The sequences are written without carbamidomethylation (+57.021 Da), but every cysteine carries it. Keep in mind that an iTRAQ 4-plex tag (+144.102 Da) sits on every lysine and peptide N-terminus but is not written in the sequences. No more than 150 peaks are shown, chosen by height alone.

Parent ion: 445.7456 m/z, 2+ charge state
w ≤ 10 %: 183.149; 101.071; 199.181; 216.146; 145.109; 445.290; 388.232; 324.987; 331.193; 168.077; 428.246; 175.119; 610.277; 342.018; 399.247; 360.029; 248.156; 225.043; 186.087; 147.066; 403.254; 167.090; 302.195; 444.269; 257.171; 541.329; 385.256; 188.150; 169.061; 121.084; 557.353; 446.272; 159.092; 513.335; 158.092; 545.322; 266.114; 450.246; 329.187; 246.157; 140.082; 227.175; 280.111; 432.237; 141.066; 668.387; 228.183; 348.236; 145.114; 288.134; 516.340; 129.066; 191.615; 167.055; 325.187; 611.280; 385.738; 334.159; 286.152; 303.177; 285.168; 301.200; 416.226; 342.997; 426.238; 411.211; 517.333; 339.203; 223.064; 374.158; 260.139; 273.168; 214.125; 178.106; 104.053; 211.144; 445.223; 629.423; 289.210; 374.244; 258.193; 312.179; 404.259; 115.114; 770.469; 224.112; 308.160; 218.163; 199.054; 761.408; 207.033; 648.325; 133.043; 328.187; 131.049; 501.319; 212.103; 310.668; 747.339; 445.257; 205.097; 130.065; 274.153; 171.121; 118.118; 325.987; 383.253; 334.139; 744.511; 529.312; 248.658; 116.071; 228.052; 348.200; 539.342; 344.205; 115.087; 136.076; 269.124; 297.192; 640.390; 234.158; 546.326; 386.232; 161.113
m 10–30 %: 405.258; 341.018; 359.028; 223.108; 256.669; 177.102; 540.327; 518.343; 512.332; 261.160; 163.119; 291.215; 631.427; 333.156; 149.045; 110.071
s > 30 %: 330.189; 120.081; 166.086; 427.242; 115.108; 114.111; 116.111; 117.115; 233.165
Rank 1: ANPIQGF
Probability: 95%
Also possible: none in contention
Modifications: only the fixed ones | Molecular formula: C38[13C]3H63N10[15N]O11 | Matched intensity: 56% | Cleavages seen: 6 of 6 | Protein: Cytochrome c oxidase subunit 4 isoform 1, mitochondrial (Cox4i1, P19783) | Taxon: Mus musculus | Precursor neutral mass: 889.477 Da | Termini: one end was not made by the enzyme
Matched peaks:
101.07,Imm-Q
114.11,tag reporter
115.11,tag reporter
115.11,tag reporter
116.11,tag reporter
117.12,tag reporter
118.12,tag reporter iso1
120.08,Imm-F
121.08,Imm-F iso1
145.11,intact tag
158.09,internal QG-28
166.09,y1
167.09,y1 iso1
183.15,internal PI-28
186.09,internal QG
188.15,a1
205.10,y2-18
211.14,internal PI
212.10,internal NP
216.15,b1
223.11,y2
224.11,y2 iso1
302.20,a2
312.18,b2-18
325.19,internal NPI
330.19,b2
331.19,b2 iso1
333.16,y3-18
334.14,y3-17
334.16,y3-18 iso1
339.20,internal PIQ
399.25,a3
427.24,b3
428.25,b3 iso1
512.33,a4
513.34,a4 iso1
540.33,b4
541.33,b4 iso1
640.39,a5
668.39,b5

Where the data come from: Organism: Mus musculus. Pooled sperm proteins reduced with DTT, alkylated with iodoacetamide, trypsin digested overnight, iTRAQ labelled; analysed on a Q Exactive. Sample details: material: sperm; itraq mix: Cmtm4 knockout and wild type. The digesting enzyme was trypsin. The peptides were measured on Q Exactive.